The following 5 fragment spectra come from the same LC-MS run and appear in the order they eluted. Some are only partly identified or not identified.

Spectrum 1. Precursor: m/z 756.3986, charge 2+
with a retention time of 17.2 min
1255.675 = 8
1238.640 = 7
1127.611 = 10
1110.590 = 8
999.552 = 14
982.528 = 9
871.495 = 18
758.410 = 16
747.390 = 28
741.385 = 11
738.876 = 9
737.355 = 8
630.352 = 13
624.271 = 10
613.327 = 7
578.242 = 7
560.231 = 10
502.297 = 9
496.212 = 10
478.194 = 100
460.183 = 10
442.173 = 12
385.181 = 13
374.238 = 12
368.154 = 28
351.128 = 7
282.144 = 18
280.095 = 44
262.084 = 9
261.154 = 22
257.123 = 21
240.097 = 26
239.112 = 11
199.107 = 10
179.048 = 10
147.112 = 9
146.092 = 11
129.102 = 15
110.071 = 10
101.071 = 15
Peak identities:
* 147.11 = y1
* 261.15 = y2
* 374.24 = y3
* 502.30 = y4
* 630.35 = y5
* 758.41 = y6
* 871.50 = y7
* 999.55 = y8
* 1127.61 = y9
* 1255.68 = y10
* 257.12 = b2
* 385.18 = b3
* 129.10 = y1-H2O
* 613.33 = y5-NH3
* 741.39 = y6-NH3
* 982.53 = y8-NH3
* 1110.59 = y9-NH3
* 1238.64 = y10-NH3
* 239.11 = b2-H2O
* 240.10 = b2-NH3
* 368.15 = b3-NH3
* 496.21 = b4-NH3
* 624.27 = b5-NH3
* 737.36 = b6-NH3
* 101.07 = a1
* 747.39 = precursor-H2O^2+
Putative IDs:
  QQQQQLQQQINK [99%]

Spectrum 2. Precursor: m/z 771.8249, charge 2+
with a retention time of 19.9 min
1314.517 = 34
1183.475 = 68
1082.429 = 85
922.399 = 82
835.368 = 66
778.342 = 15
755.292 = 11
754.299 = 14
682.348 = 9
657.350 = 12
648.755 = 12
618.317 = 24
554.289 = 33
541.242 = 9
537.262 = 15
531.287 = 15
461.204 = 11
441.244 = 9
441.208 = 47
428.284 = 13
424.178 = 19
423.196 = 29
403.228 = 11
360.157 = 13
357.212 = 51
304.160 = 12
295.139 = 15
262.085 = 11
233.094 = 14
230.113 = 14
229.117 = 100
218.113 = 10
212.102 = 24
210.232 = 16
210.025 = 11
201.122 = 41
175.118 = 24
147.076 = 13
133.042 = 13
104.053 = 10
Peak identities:
* 175.12 = y1
* 304.16 = y2
* 403.23 = y3
* 531.29 = y5
* 618.32 = y6
* 778.34 = y7
* 835.37 = y8
* 922.40 = y9
* 1082.43 = y10
* 1183.48 = y11
* 1314.52 = y12
* 229.12 = b2
* 360.16 = b3
* 461.20 = b4
* 648.76 = y12-H2O^2+
* 201.12 = a2
* 233.09 = int. MT
* 262.09 = int. TC[Carbamidomethyl]
* 104.05 = imm. M
* 133.04 = imm. C(cam)
Putative IDs:
  VEMTC[Carbamidomethyl]SGC[Carbamidomethyl]SGAVER [99%]

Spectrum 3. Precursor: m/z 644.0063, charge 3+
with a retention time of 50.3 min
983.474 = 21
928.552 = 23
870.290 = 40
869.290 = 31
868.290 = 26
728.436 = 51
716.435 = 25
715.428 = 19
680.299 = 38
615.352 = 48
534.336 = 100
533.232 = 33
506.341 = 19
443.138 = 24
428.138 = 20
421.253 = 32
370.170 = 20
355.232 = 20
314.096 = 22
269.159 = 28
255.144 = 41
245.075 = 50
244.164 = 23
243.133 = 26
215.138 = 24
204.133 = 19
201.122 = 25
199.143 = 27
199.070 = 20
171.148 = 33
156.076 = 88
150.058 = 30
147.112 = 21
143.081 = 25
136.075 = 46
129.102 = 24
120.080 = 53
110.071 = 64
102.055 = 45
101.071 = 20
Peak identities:
* 269.16 = y2
* 983.47 = y8
* 421.25 = b4
* 534.34 = b5
* 506.34 = a5
* 101.07 = imm. Q
* 102.06 = imm. E
* 110.07 = imm. H
Putative IDs:
  HGLLLPNTTTDQELQHI [50%]
  anything else [50%]

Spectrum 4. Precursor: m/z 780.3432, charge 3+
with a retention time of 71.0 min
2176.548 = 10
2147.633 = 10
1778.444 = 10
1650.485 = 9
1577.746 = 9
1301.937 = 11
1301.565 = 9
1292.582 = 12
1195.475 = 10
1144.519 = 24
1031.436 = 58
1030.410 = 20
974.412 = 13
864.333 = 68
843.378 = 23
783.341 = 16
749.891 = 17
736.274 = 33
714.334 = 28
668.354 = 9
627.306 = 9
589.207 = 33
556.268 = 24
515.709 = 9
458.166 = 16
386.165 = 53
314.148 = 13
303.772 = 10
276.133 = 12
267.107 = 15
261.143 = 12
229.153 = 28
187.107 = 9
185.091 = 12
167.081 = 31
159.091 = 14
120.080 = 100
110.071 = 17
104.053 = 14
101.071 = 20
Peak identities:
* 386.17 = y3
* 556.27 = y5
* 627.31 = y6
* 714.33 = y7
* 843.38 = y8
* 974.41 = y9
* 1031.44 = y10
* 1144.52 = y11
* 458.17 = b4
* 589.21 = b5
* 736.27 = b6
* 864.33 = b7
* 1195.48 = b10
* 1030.41 = b9-H2O
* 167.08 = int. PS-H2O
* 185.09 = int. PS
* 267.11 = int. HE
* 276.13 = int. FQ
* 101.07 = imm. Q
* 104.05 = imm. M
* 110.07 = imm. H
* 120.08 = imm. F
Putative IDs:
  C[Carbamidomethyl]PEAMFQPSFLGMESAGIHET [99%]

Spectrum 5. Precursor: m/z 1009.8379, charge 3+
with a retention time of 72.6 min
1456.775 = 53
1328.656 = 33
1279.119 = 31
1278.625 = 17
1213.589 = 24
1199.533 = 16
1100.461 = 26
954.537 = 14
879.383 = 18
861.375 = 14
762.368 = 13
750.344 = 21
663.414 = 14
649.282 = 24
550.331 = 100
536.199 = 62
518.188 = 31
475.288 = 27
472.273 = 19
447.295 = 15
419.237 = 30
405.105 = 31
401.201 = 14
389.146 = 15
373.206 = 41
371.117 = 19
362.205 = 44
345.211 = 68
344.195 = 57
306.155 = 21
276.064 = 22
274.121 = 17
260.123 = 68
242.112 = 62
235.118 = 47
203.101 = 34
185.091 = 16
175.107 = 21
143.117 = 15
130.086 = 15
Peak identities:
* 550.33 = y5
* 663.41 = y6
* 954.54 = y9
* 1456.78 = y13
* 1278.63 = y24^2+
* 203.10 = b2
* 260.12 = b3
* 373.21 = b4
* 472.27 = b5
* 185.09 = b2-H2O
* 242.11 = b3-H2O
* 1279.12 = b25-H2O^2+
* 175.11 = a2
* 345.21 = a4
* 306.16 = int. PHA
* 419.24 = int. ALPH
Putative IDs:
  TTGIVMDSGDGVTHTVPIYEGYALPHAIL [90%]

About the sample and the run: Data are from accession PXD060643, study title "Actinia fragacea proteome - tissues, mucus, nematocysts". In terms of species, the sample is from Actinia fragacea. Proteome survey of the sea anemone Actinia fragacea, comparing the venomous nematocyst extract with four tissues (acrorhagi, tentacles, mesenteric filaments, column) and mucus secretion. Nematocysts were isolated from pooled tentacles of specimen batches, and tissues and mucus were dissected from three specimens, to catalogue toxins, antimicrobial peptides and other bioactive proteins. Enzyme: trypsin. Measurements were performed with Q Exactive HF as the instrument.